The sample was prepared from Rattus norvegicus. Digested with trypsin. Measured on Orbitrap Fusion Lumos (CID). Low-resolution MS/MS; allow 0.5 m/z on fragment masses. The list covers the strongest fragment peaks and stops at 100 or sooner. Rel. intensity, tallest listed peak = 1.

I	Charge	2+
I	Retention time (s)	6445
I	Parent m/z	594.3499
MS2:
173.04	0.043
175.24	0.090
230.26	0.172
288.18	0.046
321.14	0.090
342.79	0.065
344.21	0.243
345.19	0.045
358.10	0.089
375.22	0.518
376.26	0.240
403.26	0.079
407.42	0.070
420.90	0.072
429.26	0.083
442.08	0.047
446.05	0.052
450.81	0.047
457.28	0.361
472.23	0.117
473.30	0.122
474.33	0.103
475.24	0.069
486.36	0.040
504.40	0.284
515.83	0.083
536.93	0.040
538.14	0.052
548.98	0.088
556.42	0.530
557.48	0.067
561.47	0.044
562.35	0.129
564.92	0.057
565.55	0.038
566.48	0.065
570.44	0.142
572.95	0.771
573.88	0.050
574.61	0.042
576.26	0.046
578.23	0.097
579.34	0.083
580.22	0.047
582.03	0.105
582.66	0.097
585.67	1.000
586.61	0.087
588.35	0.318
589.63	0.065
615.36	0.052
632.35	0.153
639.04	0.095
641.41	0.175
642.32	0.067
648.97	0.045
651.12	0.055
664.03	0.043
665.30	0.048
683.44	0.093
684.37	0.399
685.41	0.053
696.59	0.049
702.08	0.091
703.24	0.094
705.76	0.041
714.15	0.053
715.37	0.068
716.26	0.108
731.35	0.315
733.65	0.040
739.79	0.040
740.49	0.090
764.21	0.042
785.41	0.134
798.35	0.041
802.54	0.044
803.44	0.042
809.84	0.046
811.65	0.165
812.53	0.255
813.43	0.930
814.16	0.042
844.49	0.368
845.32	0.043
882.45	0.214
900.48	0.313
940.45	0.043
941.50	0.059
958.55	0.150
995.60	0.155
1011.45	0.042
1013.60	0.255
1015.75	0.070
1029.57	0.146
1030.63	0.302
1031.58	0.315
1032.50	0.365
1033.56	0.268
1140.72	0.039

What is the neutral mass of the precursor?
1186.685 Da = 2 × (m/z − 1.00728).

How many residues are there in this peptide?
Peptide length = 8 residues.

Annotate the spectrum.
[(175.24, "y1+"), (288.18, "y2+"), (344.21, "b1+"), (375.22, "y3+"), (429.26, "a2+"), (457.28, "b2+"), (504.40, "y4+"), (556.42, "b3+"), (557.48, "b3+ isotope"), (585.67, "prec-H2O++"), (615.36, "y5-NH3+"), (632.35, "y5+"), (684.37, "b4+"), (685.41, "b4+ isotope"), (731.35, "y6+"), (813.43, "b5+"), (844.49, "y7+"), (845.32, "y7+ isotope"), (882.45, "b6-H2O+"), (900.48, "b6+"), (995.60, "b7-H2O+"), (1013.60, "b7+")]

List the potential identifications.
[TMT6plex]-NLVQESLR
How sure: near certain, 99%

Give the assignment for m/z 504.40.
m/z 504.40 is assigned as y4+, that is, the last 4 residues (ESLR), charge 1+.

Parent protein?
Urocanate hydratase (Uroc1, D3ZIC2), residues 377 to 384.

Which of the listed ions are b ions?
b1, b2, b3, b4, b5, b6 and b7.